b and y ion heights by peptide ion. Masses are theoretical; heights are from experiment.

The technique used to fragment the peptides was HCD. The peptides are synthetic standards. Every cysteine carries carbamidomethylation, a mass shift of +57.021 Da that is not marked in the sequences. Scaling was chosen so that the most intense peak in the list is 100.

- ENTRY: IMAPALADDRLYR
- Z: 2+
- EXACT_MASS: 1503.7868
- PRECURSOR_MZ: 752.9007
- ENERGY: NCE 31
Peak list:
175.119 (60) <y1>
245.132 (59) <b2>
316.169 (16) <b3>
338.182 (3) <y2>
451.266 (11) <y3>
484.259 (8) <b5>
511.275 (5) <y8++>
595.320 (100) <y10++>
597.343 (5) <b6>
607.367 (35) <y4>
630.838 (65) <y11++>
696.359 (26) <y12++>
722.394 (26) <y5>
783.407 (5) <b8>
908.458 (8) <y7>
1054.535 (5) <b10>
1189.632 (17) <y10>
1260.670 (8) <y11>
1330.682 (14) <b12>
$$$$

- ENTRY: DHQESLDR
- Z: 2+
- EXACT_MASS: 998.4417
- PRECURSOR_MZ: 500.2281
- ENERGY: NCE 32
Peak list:
175.119 (29) <y1>
253.093 (100) <b2>
381.152 (16) <b3>
442.715 (39) <y7++>
490.262 (24) <y4>
510.194 (3) <b4>
619.305 (51) <y5>
747.363 (83) <y6>
825.337 (4) <b7>
$$$$

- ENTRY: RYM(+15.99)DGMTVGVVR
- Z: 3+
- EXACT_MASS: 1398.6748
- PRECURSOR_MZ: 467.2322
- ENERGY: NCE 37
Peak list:
175.119 (34) <y1>
234.107 (7) <b3++>
274.187 (7) <y2>
291.621 (6) <b4++>
320.131 (3) <b5++>
320.172 (6) <b2>
373.256 (4) <y3>
430.277 (100) <y4>
467.207 (18) <b3>
529.346 (32) <y5>
582.234 (13) <b4>
630.393 (22) <y6>
639.255 (29) <b5>
770.296 (14) <b6>
871.344 (6) <b7>
$$$$

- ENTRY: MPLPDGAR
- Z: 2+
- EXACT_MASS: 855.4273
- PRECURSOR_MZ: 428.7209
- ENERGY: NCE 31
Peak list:
175.119 (4) <y1>
229.101 (7) <b2>
258.132 (15) <y5++>
303.178 (31) <y3>
314.674 (3) <y6++>
342.185 (26) <b3>
363.201 (8) <y7++>
418.204 (5) <y4>
515.257 (100) <y5>
628.341 (24) <y6>
725.394 (41) <y7>
$$$$